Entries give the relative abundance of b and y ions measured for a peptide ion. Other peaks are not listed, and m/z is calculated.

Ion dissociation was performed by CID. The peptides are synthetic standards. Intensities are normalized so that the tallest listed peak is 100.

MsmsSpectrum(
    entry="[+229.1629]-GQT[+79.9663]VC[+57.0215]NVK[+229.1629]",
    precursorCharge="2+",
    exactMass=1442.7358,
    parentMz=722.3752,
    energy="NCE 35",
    productMz=[287.192, 375.212, 376.276, 415.250, 424.747, 475.344, 515.254, 579.283, 589.387, 596.264, 695.333, 749.418, 848.486, 855.363, 969.406, 1029.500, 1068.475],
    int=[5, 2, 39, 12, 1, 13, 3, 14, 17, 15, 18, 46, 100, 6, 8, 3, 17],
    assignment=["b1", "y4^2", "y1", "b2", "y5^2", "y2", "y6^2", "y7^2", "y3", "b3", "b4", "y4", "y5", "b5", "b6", "y6", "b7"]
)

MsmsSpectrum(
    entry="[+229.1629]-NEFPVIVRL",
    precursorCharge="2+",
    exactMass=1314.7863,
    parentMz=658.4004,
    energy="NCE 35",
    productMz=[344.213, 473.256, 592.853, 620.324, 696.477, 816.445, 843.545, 929.529, 972.588, 1028.598],
    int=[14, 52, 100, 48, 38, 48, 57, 38, 14, 19],
    assignment=["b1", "b2", "b8^2", "b3", "y6", "b5", "y7", "b6", "y8", "b7"]
)

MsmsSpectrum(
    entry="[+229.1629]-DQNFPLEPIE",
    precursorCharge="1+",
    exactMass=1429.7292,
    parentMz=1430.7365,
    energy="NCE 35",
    productMz=[473.256, 587.299, 697.377, 734.367, 831.420, 844.445, 944.504, 1073.547, 1086.547, 1170.599, 1283.683],
    int=[5, 28, 4, 81, 12, 3, 37, 100, 2, 9, 38],
    assignment=["b2", "b3", "y6", "b4", "b5", "y7", "b6", "b7", "y9", "b8", "b9"]
)